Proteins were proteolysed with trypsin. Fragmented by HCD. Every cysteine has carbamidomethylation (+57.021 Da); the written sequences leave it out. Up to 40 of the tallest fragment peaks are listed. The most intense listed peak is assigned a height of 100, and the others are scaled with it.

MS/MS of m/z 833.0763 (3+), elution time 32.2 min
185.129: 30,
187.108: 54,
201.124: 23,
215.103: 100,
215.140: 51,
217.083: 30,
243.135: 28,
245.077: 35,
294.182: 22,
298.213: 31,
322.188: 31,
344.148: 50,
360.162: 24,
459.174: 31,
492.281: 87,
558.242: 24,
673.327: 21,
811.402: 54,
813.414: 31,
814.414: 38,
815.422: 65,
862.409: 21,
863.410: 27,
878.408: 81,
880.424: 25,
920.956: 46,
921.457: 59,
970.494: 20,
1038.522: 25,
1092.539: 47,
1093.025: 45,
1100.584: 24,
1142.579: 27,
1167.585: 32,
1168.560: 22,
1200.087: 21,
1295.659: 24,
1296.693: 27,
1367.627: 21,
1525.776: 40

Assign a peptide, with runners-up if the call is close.
VDVDEVSEVTEKENITSMPTFK, probability 0.99

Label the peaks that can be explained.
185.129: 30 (n/a),
187.108: 54 (a2),
201.124: 23 (n/a),
215.103: 100 (b2),
215.140: 51 (n/a),
217.083: 30 (n/a),
243.135: 28 (n/a),
245.077: 35 (n/a),
294.182: 22 (y2),
298.213: 31 (n/a),
322.188: 31 (n/a),
344.148: 50 (int(VDE)),
360.162: 24 (n/a),
459.174: 31 (int(DVDE)),
492.281: 87 (y4),
558.242: 24 (b5),
673.327: 21 (n/a),
811.402: 54 (y7),
813.414: 31 (n/a),
814.414: 38 (n/a),
815.422: 65 (n/a),
862.409: 21 (n/a),
863.410: 27 (n/a),
878.408: 81 (n/a),
880.424: 25 (n/a),
920.956: 46 (y16^2),
921.457: 59 (y16^2 M+1),
970.494: 20 (y17^2),
1038.522: 25 (y9),
1092.539: 47 (y19^2),
1093.025: 45 (n/a),
1100.584: 24 (n/a),
1142.579: 27 (n/a),
1167.585: 32 (y10),
1168.560: 22 (n/a),
1200.087: 21 (n/a),
1295.659: 24 (y11),
1296.693: 27 (n/a),
1367.627: 21 (n/a),
1525.776: 40 (y13)

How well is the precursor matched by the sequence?
By calculation the m/z is 833.0720, which means an error of +5.2 ppm.

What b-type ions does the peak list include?
b2 and b5.

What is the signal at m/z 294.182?
m/z: 294.182 | Ion: y2 | Description: the last 2 residues (FK), charge 1+